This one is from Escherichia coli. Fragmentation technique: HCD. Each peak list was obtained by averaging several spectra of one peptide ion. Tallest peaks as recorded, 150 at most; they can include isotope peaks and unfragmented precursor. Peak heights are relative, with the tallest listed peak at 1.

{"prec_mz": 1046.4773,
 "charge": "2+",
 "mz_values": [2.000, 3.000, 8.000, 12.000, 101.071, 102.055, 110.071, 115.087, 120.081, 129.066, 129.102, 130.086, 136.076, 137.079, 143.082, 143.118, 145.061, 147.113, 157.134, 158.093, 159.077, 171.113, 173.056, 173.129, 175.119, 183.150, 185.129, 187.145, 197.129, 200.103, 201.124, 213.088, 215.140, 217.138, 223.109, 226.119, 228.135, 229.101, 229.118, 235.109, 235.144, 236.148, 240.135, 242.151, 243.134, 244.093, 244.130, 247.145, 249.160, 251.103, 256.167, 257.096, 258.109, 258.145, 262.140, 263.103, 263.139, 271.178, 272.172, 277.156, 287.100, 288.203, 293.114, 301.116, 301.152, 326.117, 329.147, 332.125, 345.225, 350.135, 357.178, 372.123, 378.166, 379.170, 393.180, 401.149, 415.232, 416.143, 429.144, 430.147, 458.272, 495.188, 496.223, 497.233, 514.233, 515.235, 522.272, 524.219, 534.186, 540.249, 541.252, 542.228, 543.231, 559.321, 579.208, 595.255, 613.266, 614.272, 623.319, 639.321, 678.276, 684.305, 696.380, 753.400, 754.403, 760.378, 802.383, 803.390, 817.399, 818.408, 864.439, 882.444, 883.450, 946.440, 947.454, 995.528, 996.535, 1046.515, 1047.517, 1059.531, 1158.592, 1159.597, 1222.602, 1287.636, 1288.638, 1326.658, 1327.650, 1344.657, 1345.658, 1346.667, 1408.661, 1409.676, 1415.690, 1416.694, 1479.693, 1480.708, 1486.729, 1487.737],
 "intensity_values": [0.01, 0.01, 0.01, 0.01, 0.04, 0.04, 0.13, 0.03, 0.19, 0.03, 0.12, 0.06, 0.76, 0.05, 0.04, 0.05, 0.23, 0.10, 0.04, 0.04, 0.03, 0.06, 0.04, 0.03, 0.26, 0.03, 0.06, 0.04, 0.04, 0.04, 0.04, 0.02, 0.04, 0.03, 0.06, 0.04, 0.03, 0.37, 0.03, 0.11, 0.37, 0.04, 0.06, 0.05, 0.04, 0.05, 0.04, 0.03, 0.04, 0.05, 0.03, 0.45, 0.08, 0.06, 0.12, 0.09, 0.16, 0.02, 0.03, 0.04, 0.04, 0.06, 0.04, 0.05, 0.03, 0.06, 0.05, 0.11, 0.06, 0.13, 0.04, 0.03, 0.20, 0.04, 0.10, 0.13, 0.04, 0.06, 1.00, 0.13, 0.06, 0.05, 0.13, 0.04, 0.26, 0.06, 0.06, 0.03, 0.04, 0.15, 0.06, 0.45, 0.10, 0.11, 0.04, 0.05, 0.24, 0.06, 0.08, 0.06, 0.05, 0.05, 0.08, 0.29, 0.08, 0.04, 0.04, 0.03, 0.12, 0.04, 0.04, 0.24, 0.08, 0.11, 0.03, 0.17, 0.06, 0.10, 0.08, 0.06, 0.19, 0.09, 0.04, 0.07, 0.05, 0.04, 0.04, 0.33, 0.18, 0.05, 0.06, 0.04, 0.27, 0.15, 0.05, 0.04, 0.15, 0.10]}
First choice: C[Pyro-carbamidomethyl]LN[Deamidated]GLAAGEYLEGHTSM[Oxidation]IR
Probability correct: 99%
PTMs: cyclised carbamidomethylation on C1, deamidation on N3 and oxidation on M17 | Calculated mass: 2090.9401 Da | Residues the ladder does not order: C1-L2, G8-Y10, S16-M17
Peak labels: 102.06 [Imm-E], 110.07 [Imm-H], 136.08 [Imm-Y], 137.08 [Imm-Y isotope], 158.09 [y1-NH3], 175.12 [y1], 200.10 [internal AAG], 229.10 [a2], 242.15 [internal GLA], 256.17 [internal LAA], 257.10 [b2], 258.11 [internal AGE], 271.18 [y2-NH3], 288.20 [y2], 329.15 [internal AAGE], 332.13 [internal GEY-H2O], 350.14 [internal GEY], 357.18 [internal N[Deamidated]GLA], 372.12 [b3], 401.15 [a4], 429.14 [b4], 430.15 [b4 isotope], 458.27 [y4-CH4SO], 514.23 [a5], 515.24 [a5 isotope], 522.27 [y4], 524.22 [b5-H2O], 542.23 [b5], 543.23 [b5 isotope], 559.32 [y5-CH4SO], 595.26 [b6-H2O], 613.27 [b6], 614.27 [b6 isotope], 623.32 [y5], 684.31 [b7], 696.38 [y6-CH4SO], 753.40 [y7-CH4SO], 754.40 [y7-CH4SO isotope], 760.38 [y6], 817.40 [y7], 818.41 [y7 isotope], 882.44 [y8-CH4SO], 883.45 [y8-CH4SO isotope], 946.44 [y8], 947.45 [y8 isotope], 995.53 [y9-CH4SO], 996.54 [y9-CH4SO isotope], 1059.53 [y9], 1158.59 [y10-CH4SO], 1159.60 [y10-CH4SO isotope], 1287.64 [y11-CH4SO], 1288.64 [y11-CH4SO isotope], 1344.66 [y12-CH4SO], 1345.66 [y12-CH4SO isotope], 1346.67 [y12-CH4SO 2nd isotope], 1408.66 [y12], 1409.68 [y12 isotope], 1415.69 [y13-CH4SO], 1416.69 [y13-CH4SO isotope], 1479.69 [y13], 1480.71 [y13 isotope], 1486.73 [y14-CH4SO], 1487.74 [y14-CH4SO isotope]